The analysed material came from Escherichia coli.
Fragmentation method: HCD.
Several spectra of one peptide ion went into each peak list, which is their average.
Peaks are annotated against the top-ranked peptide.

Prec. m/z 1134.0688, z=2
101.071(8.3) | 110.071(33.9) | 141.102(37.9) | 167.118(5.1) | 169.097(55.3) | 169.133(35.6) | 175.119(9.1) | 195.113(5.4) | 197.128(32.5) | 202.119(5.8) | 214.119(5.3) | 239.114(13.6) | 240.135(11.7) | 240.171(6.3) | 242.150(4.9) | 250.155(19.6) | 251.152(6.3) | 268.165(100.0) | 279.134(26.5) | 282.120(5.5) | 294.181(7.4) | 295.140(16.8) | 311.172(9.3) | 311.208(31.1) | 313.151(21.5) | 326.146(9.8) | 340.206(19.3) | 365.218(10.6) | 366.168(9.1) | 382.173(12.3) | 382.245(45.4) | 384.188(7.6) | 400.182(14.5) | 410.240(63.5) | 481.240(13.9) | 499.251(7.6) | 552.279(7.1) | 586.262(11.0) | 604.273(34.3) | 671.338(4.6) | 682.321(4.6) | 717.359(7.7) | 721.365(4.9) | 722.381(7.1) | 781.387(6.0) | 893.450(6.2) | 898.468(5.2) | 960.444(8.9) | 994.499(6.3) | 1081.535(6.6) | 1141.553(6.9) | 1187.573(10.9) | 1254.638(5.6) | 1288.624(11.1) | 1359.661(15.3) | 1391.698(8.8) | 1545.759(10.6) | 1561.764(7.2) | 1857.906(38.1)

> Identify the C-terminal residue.
Y, tyrosine.

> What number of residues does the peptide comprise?
Peptide length = 23 residues.

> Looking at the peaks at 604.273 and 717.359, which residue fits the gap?
The residue matching the gap of 113.086 is leucine or isoleucine (L/I), residue mass 113.084.

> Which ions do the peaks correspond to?
Q immonium 101.071, H immonium 110.071, a2 141.102, b2 169.097, internal PV-CO 169.133, internal PV 197.128, internal VN 214.119, internal HT 239.114, internal AAP 240.135, a3 240.171, internal VAA 242.150, b3-H2O 250.155, internal IH 251.152, b3 268.165, y2 279.134, internal PSQ-H2O 295.140, internal PSQ 313.151, internal HTS 326.146, y3 366.168, a5 382.245, internal APSQ 384.188, internal PSQS 400.182, b5 410.240, internal EIHT 481.240, internal PSQSV 499.251, y5-H2O 586.262, y5 604.273, y6 717.359, y14-NH3++ 721.365, b8 722.381, y8 960.444, y11 1187.573, y12 1288.624, y13 1359.661, y15 1545.759, y18 1857.906

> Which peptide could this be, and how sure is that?
APVAAPSQSVATGAVNEIHTSPY [confident]

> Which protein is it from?
Sulfite reductase [NADPH] flavoprotein alpha-component (cysJ, P38038), residues 209 to 231.

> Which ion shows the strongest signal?
The ion at m/z 268.165 is b3, corresponding to the first 3 residues (APV), charge 1+.

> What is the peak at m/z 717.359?
The ion y6 accounts for m/z 717.359: the last 6 residues (IHTSPY), charge 1+.

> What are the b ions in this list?
b2, b3, b5 and b8.